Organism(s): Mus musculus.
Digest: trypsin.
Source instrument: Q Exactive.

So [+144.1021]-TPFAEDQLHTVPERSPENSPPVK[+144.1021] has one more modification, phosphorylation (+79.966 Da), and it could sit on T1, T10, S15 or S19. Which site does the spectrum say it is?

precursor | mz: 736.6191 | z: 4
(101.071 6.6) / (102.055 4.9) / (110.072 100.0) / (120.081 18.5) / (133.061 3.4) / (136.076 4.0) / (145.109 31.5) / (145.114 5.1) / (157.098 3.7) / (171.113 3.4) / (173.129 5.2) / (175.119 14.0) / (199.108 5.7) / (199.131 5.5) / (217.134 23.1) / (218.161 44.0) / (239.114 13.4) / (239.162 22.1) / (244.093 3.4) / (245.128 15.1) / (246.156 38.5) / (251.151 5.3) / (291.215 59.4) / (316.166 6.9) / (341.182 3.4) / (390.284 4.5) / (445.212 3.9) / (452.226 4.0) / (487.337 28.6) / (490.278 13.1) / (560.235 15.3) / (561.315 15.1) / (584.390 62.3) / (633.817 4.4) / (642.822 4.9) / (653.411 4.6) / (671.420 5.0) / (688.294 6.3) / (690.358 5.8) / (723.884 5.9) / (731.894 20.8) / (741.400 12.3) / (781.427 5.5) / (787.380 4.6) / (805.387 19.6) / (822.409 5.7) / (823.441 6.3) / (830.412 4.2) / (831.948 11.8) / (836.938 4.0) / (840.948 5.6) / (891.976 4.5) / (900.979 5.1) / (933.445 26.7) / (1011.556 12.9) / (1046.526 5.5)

It sits on S15: [+144.1021]-TPFAEDQLHTVPERS[+79.9663]PENSPPVK[+144.1021]. The signal assigned to y5 at 671.420 and y8 at 1011.556 is compatible with S15 and not with S19. Judged by b10 2+ at 642.822 and y13 2+ at 830.412, the fit is to S15 and not to T10. Looking at b1 at 246.156, b6 at 805.387 and b7 at 933.445, the match is with S15, not with T1.

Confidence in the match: fairly high, 95%
Identified fragments:
immonium Q 101.07
immonium E 102.06
immonium H 110.07
immonium F 120.08
cleaved tag 145.11
internal PF-CO 217.13
a1 218.16
internal HT 239.11
internal DQ 244.09
internal PF 245.13
b1 246.16
internal LH 251.15
y1 291.22
internal PFA 316.17
y2 390.28
internal PFAE 445.21
y3 487.34
b3 490.28
internal PFAED 560.24
b4 561.32
y4 584.39
b10-H2O 2+ 633.82
b10 2+ 642.82
y5-H2O 653.41
y5 671.42
internal PFAEDQ 688.29
b5 690.36
y12-H3PO4 2+ 731.89
y13-H3PO4 2+ 781.43
b6-H2O 787.38
b6 805.39
y13 2+ 830.41
y14-H3PO4 2+ 831.95
b7 933.45
y8 1011.56
b8 1046.53